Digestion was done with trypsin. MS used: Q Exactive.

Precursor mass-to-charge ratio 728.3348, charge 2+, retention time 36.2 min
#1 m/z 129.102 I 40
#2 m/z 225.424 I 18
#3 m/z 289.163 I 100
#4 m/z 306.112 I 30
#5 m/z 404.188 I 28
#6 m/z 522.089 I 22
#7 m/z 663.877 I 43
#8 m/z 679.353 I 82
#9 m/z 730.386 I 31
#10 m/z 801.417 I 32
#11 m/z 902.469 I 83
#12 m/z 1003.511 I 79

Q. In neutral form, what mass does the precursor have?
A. Evaluating 2 × (m/z − 1.00728) gives 1454.655 Da.

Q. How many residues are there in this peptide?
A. Number of residues: 13.

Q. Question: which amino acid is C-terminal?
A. That is arginine (R).

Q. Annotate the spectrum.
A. 289.163 is y2, 306.112 is b3, 404.188 is y3, 730.386 is y6, 801.417 is y7, 902.469 is y8, 1003.511 is y9

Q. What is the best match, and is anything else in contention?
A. SAM(ox)M(ox)TTANLVDNR (almost certain)

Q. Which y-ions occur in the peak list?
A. y2, y3, y6, y7, y8 and y9.

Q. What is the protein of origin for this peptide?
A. Subtilisin-like protease SBT1.6 (A0A3Q7EU46), residues 575 to 587.

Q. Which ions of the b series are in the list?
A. b3.

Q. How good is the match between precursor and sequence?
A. The calculated m/z is 728.3320, so the error is +3.9 ppm.